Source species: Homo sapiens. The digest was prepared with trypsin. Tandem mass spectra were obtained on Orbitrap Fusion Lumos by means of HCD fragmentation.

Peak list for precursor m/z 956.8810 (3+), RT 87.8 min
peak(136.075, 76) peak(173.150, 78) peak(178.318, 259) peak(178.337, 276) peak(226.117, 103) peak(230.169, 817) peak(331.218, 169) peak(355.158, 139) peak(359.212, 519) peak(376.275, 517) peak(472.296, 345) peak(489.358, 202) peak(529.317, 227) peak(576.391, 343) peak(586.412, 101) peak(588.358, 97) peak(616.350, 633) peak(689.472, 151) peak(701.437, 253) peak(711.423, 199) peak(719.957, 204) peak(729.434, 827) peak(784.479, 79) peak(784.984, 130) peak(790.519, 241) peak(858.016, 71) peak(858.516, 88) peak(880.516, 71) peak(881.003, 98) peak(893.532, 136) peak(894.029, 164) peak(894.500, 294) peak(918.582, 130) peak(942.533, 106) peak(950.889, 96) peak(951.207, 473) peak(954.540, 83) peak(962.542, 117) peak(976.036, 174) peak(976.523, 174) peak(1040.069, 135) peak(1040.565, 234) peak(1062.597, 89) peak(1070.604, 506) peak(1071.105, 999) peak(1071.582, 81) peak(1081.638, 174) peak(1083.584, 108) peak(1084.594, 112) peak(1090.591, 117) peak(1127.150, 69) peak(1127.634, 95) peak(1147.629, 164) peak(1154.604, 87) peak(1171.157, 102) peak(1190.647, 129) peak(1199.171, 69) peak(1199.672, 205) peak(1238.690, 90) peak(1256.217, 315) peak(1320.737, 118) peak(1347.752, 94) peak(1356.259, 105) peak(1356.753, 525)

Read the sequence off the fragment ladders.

The precursor m/z of 956.8810 at charge 3+ translates to a neutral mass of 2867.621 Da.

y series, read from the C-terminus, starting from water plus a proton (19.018):
y1 376.275: +357.257 = K(+229.16)
y2 489.358: +113.083 = L/I
y3 576.391: +87.033 = S
y4 689.472: +113.081 = L/I
y5 790.519: +101.047 = T
y6 918.582: +128.063 = Q
y7 1081.638: +163.056 = Y
From the end of the y ladder to the whole peptide (MH+): 1786.99 = an unassigned stretch

Stepping through the b ions from the N-terminus, beginning from a proton (1.007):
b1 359.212: +358.205 = E with the terminal +229.16
b2 472.296: +113.084 = L/I
b3 529.317: +57.021 = G
b4 616.350: +87.033 = S
b5 729.434: +113.084 = L/I
b7 954.540: +225.106 = a gap (could be P + Q, in either order)
b8 1083.584: +129.044 = E
b9 1154.604: +71.020 = A

Between the cleavages of b 1154.604 and y 1081.638, by the precursor mass: 633.39 = an unassigned stretch

Reading, N- to C-terminus: [TMT6plex]-ELGSL[225.106]EA[633.39]YQTLSLK[TMT6plex] (unresolved stretches are given as masses). L = Leu or Ile.

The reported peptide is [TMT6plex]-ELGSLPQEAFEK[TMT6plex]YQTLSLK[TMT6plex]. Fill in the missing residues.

225.106 Da is PQ, whose residues add up to 225.111.
633.39 Da is FEK[TMT6plex], whose residues add up to 633.369.
Calculated mass 2867.625 Da; observed 2867.621 Da.

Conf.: 99%
Peak identities: Imm-Y 136.08 | int PQ 226.12 | intact tag 230.17 | a1 331.22 | int PQE 355.16 | b1 359.21 | y1 376.28 | b2 472.30 | y2 489.36 | b3 529.32 | y3 576.39 | a4 588.36 | b4 616.35 | y4 689.47 | a5 701.44 | b5-H2O 711.42 | y8^2 719.96 | b5 729.43 | y9^2 784.48 | y9^2+i 784.98 | y5 790.52 | y10^2 858.02 | y10^2+i 858.52 | y11^2 893.53 | y11^2+i 894.03 | b12^2 894.50 | y6 918.58 | parent-H2O^3 950.89 | parent-NH3^3 951.21 | b7 954.54 | b13^2 976.04 | b14^2 1040.07 | b14^2+i 1040.57 | y14^2 1070.60 | y14^2+i 1071.11 | y7 1081.64 | b8 1083.58 | b8+i 1084.59 | b15^2 1090.59 | y15^2 1127.15 | b9 1154.60 | b17^2 1190.65 | y17^2 1199.17 | b18-NH3^2 1238.69